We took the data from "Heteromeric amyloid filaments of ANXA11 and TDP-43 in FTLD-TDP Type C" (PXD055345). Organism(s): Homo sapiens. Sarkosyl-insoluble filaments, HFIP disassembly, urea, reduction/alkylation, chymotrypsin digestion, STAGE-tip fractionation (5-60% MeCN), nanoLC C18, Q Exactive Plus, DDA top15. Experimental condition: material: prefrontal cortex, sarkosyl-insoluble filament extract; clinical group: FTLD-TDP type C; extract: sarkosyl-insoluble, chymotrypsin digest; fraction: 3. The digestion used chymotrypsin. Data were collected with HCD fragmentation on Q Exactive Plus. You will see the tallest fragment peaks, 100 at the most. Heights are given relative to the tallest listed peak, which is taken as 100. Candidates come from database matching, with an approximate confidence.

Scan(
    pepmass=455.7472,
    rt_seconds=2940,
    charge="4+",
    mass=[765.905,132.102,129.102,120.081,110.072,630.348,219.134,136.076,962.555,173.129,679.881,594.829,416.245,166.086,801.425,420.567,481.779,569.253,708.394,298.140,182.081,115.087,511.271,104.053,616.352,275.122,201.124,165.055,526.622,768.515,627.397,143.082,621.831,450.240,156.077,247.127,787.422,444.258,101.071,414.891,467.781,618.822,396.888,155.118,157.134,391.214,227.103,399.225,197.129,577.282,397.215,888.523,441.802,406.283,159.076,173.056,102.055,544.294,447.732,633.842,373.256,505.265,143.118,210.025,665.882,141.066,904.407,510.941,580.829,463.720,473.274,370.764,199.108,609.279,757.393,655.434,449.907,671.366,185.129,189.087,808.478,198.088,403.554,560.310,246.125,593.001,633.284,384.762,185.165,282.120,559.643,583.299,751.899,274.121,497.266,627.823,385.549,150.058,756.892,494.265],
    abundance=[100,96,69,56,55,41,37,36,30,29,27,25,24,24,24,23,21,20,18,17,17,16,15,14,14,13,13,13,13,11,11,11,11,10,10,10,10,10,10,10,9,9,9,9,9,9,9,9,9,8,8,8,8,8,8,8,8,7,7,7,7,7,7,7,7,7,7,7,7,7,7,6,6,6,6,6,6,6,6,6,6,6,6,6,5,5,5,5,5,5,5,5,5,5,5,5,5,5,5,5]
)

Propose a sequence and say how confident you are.
KGRVSVPTHPEAVGDASL [very high]

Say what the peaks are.
132.102 y1, 219.134 y2, 627.397 b6, 962.555 b9, 481.779 b9^2+, 594.829 b11^2+, 396.888 b11^3+, 630.348 b12^2+, 420.567 b12^3+, 679.881 b13^2+, 708.394 b14^2+, 765.905 b15^2+, 510.941 b15^3+, 801.425 b16^2+, 201.124 y2-H2O, 808.478 b8-NH3, 473.274 b9-NH3^2+, 621.831 b12-NH3^2+, 671.366 b13-NH3^2+, 756.892 b15-H2O^2+, 757.393 b15-NH3^2+, 141.066 internal-AS-H2O, 159.076 internal-AS, 173.056 internal-GD, 197.129 internal-VP, 199.108 internal-PT, 227.103 internal-PE, 298.140 internal-PEA, 102.055 immonium E, 110.072 immonium H

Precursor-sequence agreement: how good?
The mass error is +0.5 ppm, as the calculated m/z is 455.7470.